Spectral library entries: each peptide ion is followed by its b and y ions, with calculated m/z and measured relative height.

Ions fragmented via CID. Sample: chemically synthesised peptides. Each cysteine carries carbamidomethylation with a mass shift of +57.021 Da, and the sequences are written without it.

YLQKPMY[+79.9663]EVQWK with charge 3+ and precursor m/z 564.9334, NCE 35
277.15 | 100 (b2);
280.66 | 2 (y4 2+);
315.68 | 3 (b5 2+);
333.19 | 27 (y2);
345.18 | 1 (y5 2+);
381.20 | 5 (b6 2+);
405.21 | 22 (b3);
461.25 | 23 (y3);
466.70 | 13 (y6 2+);
502.72 | 18 (b7 2+);
532.22 | 10 (y7 2+);
533.31 | 9 (b4);
560.32 | 1 (y4);
567.24 | 1 (b8 2+);
580.75 | 70 (y8 2+);
616.77 | 10 (b9 2+);
630.36 | 1 (b5);
644.79 | 64 (y9 2+);
680.80 | 5 (b10 2+);
689.36 | 19 (y5);
708.82 | 43 (y10 2+);
761.40 | 10 (b6);
765.36 | 75 (y11 2+);
773.84 | 7 (b11 2+);
932.39 | 11 (y6);
1004.43 | 2 (b7);
1133.47 | 6 (b8);
1160.48 | 23 (y8)

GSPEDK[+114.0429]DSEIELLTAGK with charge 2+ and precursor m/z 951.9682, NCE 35
376.22 | 8 (y4);
489.30 | 5 (y5);
602.39 | 5 (y6);
709.38 | 2 (y12 2+);
728.32 | 3 (b6);
731.43 | 8 (y7);
766.89 | 4 (y13 2+);
843.35 | 4 (b7);
844.51 | 7 (y8);
879.94 | 100 (y15 2+);
923.46 | 3 (y16 2+);
930.38 | 1 (b8);
973.56 | 3 (y9);
1059.42 | 2 (b9);
1060.59 | 12 (y10);
1172.51 | 3 (b10);
1175.62 | 13 (y11);
1301.55 | 2 (b11);
1414.63 | 3 (b12);
1417.75 | 7 (y12);
1527.72 | 7 (b13);
1532.78 | 4 (y13);
1628.77 | 2 (b14);
1661.82 | 1 (y14);
1699.80 | 2 (b15)

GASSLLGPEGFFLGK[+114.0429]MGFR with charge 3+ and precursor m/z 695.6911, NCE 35
322.19 | 1 (y2);
379.21 | 3 (y3);
405.21 | 2 (y6 2+);
416.21 | 10 (b5);
461.75 | 2 (y7 2+);
510.25 | 3 (y4);
529.30 | 24 (b6);
535.28 | 3 (y8 2+);
586.32 | 7 (b7);
637.33 | 2 (y10 2+);
750.38 | 29 (y12 2+);
752.39 | 2 (y5);
778.89 | 100 (y13 2+);
788.41 | 2 (b15 2+);
809.41 | 4 (y6);
812.41 | 1 (b9);
835.43 | 58 (y14 2+);
891.97 | 14 (y15 2+);
922.49 | 2 (y7);
935.49 | 6 (y16 2+);
979.00 | 7 (y17 2+)

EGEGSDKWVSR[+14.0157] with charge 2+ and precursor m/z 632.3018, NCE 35
187.07 | 3 (b2);
189.13 | 7 (y1);
276.17 | 19 (y2);
316.11 | 3 (b3);
345.21 | 6 (y5 2+);
352.15 | 1 (b7 2+);
373.14 | 2 (b4);
375.24 | 32 (y3);
402.72 | 3 (y6 2+);
445.19 | 1 (b8 2+);
446.24 | 9 (y7 2+);
460.17 | 2 (b5);
474.75 | 85 (y8 2+);
494.72 | 1 (b9 2+);
538.24 | 1 (b10 2+);
539.27 | 34 (y9 2+);
561.31 | 72 (y4);
567.78 | 100 (y10 2+);
575.19 | 10 (b6);
689.41 | 53 (y5);
703.29 | 5 (b7);
804.44 | 24 (y6);
889.37 | 6 (b8);
891.47 | 12 (y7);
948.49 | 21 (y8);
988.44 | 10 (b9);
1075.47 | 9 (b10);
1077.53 | 1 (y9);
1134.55 | 2 (y10)

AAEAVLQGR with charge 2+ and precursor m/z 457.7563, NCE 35
143.08 | 6 (b2);
175.12 | 5 (y1);
232.14 | 29 (y2);
272.12 | 11 (b3);
286.68 | 1 (y5 2+);
343.16 | 32 (b4);
360.20 | 48 (y3);
386.72 | 23 (y7 2+);
422.24 | 4 (y8 2+);
442.23 | 63 (b5);
473.28 | 100 (y4);
555.31 | 31 (b6);
572.35 | 38 (y5);
643.39 | 26 (y6);
683.37 | 16 (b7);
740.39 | 3 (b8);
772.43 | 9 (y7)

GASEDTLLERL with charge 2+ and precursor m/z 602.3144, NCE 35
216.10 | 1 (b3);
288.20 | 15 (y2);
345.14 | 3 (b4);
417.25 | 27 (y3);
460.17 | 5 (b5);
494.77 | 1 (y8 2+);
530.33 | 38 (y4);
536.77 | 100 (b10 2+);
538.29 | 21 (y9 2+);
561.22 | 6 (b6);
573.80 | 2 (y10 2+);
643.41 | 12 (y5);
674.30 | 16 (b7);
744.46 | 13 (y6);
787.38 | 16 (b8);
859.49 | 15 (y7);
916.43 | 12 (b9);
988.53 | 3 (y8);
1072.53 | 4 (b10);
1075.56 | 3 (y9)

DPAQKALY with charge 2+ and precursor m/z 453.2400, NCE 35
182.08 | 56 (y1);
213.09 | 10 (b2);
284.12 | 17 (b3);
295.17 | 14 (y2);
306.16 | 1 (b6 2+);
347.20 | 16 (y6 2+);
362.70 | 15 (b7 2+);
366.20 | 1 (y3);
395.73 | 26 (y7 2+);
412.18 | 14 (b4);
494.30 | 21 (y4);
540.28 | 5 (b5);
611.31 | 21 (b6);
622.36 | 24 (y5);
693.39 | 23 (y6);
724.40 | 100 (b7)

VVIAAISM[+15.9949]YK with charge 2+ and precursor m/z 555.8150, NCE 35
199.14 | 26 (b2);
310.18 | 15 (y2);
312.23 | 22 (b3);
383.27 | 25 (b4);
454.30 | 46 (b5);
457.21 | 100 (y3);
506.28 | 2 (y9 2+);
544.24 | 67 (y4);
567.39 | 29 (b6);
654.42 | 24 (b7);
657.33 | 60 (y5);
728.36 | 64 (y6);
799.40 | 59 (y7);
801.45 | 12 (b8);
912.49 | 82 (y8);
964.52 | 10 (b9);
1011.55 | 1 (y9)

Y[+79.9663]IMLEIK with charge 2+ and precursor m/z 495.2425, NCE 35
147.11 | 5 (y1);
260.20 | 15 (y2);
357.12 | 37 (b2);
373.73 | 4 (y6 2+);
389.24 | 23 (y3);
488.16 | 11 (b3);
502.32 | 28 (y4);
601.25 | 14 (b4);
633.36 | 100 (y5);
730.29 | 20 (b5);
746.45 | 8 (y6);
843.37 | 25 (b6)

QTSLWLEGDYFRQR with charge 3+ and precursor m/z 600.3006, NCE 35
230.11 | 3 (b2);
303.18 | 1 (y2);
385.21 | 61 (y5 2+);
442.72 | 3 (y6 2+);
471.23 | 49 (y7 2+);
535.75 | 52 (y8 2+);
592.30 | 73 (y9 2+);
685.34 | 81 (y10 2+);
741.88 | 16 (y11 2+);
769.41 | 3 (y5);
785.39 | 100 (y12 2+);
812.89 | 1 (b13 2+);
835.92 | 7 (y13 2+)

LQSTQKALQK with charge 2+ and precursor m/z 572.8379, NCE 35
242.15 | 28 (b2);
275.17 | 7 (y2);
294.20 | 2 (y5 2+);
329.18 | 6 (b3);
358.23 | 1 (y6 2+);
379.21 | 2 (b7 2+);
388.26 | 9 (y3);
408.75 | 2 (y7 2+);
430.23 | 2 (b4);
435.76 | 7 (b8 2+);
452.27 | 29 (y8 2+);
459.29 | 18 (y4);
499.79 | 6 (b9 2+);
516.30 | 23 (y9 2+);
558.29 | 6 (b5);
587.39 | 9 (y5);
686.38 | 4 (b6);
715.45 | 8 (y6);
757.42 | 15 (b7);
816.49 | 21 (y7);
870.50 | 20 (b8);
903.53 | 100 (y8);
998.56 | 23 (b9)

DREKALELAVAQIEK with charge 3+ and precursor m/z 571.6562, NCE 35
195.12 | 1 (y3 2+);
272.14 | 3 (b2);
276.16 | 4 (y2);
300.66 | 4 (b5 2+);
344.21 | 2 (y6 2+);
357.20 | 12 (b6 2+);
389.24 | 8 (y3);
401.18 | 5 (b3);
421.72 | 20 (b7 2+);
436.27 | 4 (y8 2+);
478.26 | 37 (b8 2+);
513.78 | 31 (b9 2+);
517.30 | 13 (y4);
529.27 | 12 (b4);
557.33 | 3 (y10 2+);
563.32 | 7 (b10 2+);
588.34 | 59 (y5);
598.84 | 7 (b11 2+);
600.31 | 12 (b5);
656.90 | 2 (y12 2+);
662.86 | 18 (b12 2+);
687.40 | 100 (y6);
713.39 | 20 (b6);
719.41 | 11 (b13 2+);
758.44 | 92 (y7);
783.93 | 30 (b14 2+);
842.44 | 16 (b7);
871.52 | 37 (y8);
955.52 | 4 (b8);
1000.57 | 8 (y9);
1026.56 | 2 (b9);
1125.63 | 1 (b10)